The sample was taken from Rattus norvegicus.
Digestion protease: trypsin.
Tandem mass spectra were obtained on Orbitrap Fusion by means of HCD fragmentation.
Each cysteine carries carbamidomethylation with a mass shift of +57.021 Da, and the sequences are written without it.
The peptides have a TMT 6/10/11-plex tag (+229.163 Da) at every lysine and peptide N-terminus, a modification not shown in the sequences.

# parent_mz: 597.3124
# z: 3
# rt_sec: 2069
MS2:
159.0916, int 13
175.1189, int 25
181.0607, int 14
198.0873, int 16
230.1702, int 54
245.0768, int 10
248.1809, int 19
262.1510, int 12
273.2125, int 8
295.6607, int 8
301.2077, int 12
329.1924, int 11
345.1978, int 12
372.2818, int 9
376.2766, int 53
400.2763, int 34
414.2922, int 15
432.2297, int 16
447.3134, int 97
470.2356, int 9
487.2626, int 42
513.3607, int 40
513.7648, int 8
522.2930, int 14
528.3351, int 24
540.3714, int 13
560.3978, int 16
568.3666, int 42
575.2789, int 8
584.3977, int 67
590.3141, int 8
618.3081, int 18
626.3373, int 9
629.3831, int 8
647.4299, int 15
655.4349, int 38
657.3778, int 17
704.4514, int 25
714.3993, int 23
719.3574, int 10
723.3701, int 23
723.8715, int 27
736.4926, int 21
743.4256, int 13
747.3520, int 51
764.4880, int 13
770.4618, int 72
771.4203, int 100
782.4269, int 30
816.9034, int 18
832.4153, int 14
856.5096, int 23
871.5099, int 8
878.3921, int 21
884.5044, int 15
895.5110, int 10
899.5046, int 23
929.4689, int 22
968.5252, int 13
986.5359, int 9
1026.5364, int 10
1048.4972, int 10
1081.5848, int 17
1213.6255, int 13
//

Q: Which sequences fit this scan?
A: DSWEMLGVRPGASR - 99%

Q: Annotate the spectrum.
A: Imm-W = 159.0916, y1 = 175.1189, intact tag = 230.1702, y2 = 262.1510, b1 = 345.1978, b2 = 432.2297, y5-NH3 = 470.2356, y5 = 487.2626, y10^2 = 522.2930, a3 = 590.3141, b3 = 618.3081, y6-NH3 = 626.3373, a4 = 719.3574, y13^2 = 723.3701, y13^2 iso1 = 723.8715, b4 = 747.3520, y8-NH3 = 782.4269, b5 = 878.3921, y9-NH3 = 895.5110, b7 = 1048.4972
Apparently also in the isolation window: GILAADESTGSIAK (3+), giving y1 = 376.2766, b2 = 400.2763, y2 = 447.3134, b3 = 513.3607, y3 = 560.3978, b4 = 584.3977, y4 = 647.4299, b5 = 655.4349, y5 = 704.4514, b6 = 770.4618, b7 = 899.5046, b8 = 986.5359